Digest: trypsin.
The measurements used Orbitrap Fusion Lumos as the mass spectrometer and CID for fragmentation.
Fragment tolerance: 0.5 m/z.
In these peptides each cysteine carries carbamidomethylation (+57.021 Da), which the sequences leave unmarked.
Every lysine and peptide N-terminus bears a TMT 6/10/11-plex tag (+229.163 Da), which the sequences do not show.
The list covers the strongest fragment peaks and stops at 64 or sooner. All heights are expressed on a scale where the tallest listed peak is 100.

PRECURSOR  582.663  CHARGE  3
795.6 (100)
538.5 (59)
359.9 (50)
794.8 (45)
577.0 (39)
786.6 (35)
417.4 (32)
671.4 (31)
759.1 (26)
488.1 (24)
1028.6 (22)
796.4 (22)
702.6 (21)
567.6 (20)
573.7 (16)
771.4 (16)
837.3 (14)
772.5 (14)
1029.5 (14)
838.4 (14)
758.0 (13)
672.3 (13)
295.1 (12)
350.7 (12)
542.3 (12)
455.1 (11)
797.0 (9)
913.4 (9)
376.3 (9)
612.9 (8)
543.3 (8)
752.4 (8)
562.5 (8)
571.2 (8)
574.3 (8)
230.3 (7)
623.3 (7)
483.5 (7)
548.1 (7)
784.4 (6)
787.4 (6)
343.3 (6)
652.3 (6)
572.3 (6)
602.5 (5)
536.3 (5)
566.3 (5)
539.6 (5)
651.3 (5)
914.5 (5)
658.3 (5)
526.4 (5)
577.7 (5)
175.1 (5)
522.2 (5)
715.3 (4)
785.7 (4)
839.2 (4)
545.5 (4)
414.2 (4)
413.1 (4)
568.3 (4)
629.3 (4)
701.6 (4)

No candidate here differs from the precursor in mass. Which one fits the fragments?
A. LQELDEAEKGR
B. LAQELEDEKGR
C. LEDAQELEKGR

B
b and y ions matched to peaks: 9 for A, 16 for B and 9 for C.

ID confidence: almost certain
Peak annotations:
y1: 175.1
y3^2+: 295.1
b1: 343.3
b2: 414.2
y5^2+: 417.4
y7^2+: 538.5
b3: 542.3
p-H2O^3+: 577.0
b4: 671.4
b4 M+1: 672.3
y10^2+: 702.6
b9^2+: 758.0
b5: 784.4
b10^2+: 786.6
b6: 913.4
b6 M+1: 914.5
b7: 1028.6
b7 M+1: 1029.5